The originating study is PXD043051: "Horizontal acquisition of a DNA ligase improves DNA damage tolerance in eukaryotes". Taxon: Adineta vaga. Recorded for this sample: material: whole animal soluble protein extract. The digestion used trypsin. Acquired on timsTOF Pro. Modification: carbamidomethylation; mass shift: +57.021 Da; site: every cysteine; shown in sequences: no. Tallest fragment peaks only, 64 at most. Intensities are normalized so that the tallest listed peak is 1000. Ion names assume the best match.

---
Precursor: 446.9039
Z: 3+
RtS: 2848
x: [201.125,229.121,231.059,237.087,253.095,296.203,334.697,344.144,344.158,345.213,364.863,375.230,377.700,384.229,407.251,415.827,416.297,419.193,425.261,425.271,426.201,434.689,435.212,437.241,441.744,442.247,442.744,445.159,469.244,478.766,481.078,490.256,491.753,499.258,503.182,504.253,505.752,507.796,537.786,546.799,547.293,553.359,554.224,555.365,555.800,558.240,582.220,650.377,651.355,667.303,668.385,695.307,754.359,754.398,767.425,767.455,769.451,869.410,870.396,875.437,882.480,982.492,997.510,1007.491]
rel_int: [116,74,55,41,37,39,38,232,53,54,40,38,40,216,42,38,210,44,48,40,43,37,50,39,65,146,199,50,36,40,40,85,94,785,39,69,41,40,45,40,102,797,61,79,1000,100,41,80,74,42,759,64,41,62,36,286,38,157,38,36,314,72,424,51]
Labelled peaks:
ion	m/z
a2	201.125
b2	229.121
int DH	253.095
y5++	334.697
int IDD	344.144
y6++	384.229
int HLR	407.251
y3	416.297
y7++	441.744
int DDVD	445.159
y8-H2O++	490.256
y8++	499.258
y9-H2O++	546.799
y4	553.359
y9++	555.800
y5-H2O	650.377
y5-NH3	651.355
y5	668.385
y6	767.455
y7	882.480
y8	997.510
Proposed peptide: DLIDDVDHLRK
Confidence: near certain
Elemental formula: C57H95N17O20
Explained intensity: 70%
Cleavages seen: 7 of 10
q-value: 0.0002